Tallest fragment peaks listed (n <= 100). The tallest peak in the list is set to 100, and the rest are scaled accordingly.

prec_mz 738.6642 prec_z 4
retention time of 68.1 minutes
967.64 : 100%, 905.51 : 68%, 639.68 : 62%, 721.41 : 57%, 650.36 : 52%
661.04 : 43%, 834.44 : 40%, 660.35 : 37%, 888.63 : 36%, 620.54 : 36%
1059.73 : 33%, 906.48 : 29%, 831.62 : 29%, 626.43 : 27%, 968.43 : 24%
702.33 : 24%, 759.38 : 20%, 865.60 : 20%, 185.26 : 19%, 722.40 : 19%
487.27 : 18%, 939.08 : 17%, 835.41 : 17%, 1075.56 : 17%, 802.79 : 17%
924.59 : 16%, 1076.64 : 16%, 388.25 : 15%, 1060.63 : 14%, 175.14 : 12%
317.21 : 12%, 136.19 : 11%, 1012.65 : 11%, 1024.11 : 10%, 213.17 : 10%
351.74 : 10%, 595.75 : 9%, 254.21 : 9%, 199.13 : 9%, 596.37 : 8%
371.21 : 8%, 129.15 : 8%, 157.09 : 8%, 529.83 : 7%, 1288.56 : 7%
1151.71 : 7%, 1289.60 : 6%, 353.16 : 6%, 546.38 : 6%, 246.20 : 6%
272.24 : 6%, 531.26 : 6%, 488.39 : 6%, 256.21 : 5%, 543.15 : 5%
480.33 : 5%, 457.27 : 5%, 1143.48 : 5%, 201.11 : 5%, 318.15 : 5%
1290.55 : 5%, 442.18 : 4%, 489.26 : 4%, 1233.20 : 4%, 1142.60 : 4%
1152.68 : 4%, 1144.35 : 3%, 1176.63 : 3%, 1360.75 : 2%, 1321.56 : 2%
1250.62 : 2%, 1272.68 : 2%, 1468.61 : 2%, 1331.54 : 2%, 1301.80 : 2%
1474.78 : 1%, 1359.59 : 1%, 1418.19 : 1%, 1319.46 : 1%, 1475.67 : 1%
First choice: not identified
Neutral mass: 2950.628 Da

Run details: enzyme=trypsin. Peptides were fragmented with HCD and the spectra were recorded on Orbitrap Fusion. Expect fragment mass errors of up to 0.5 m/z.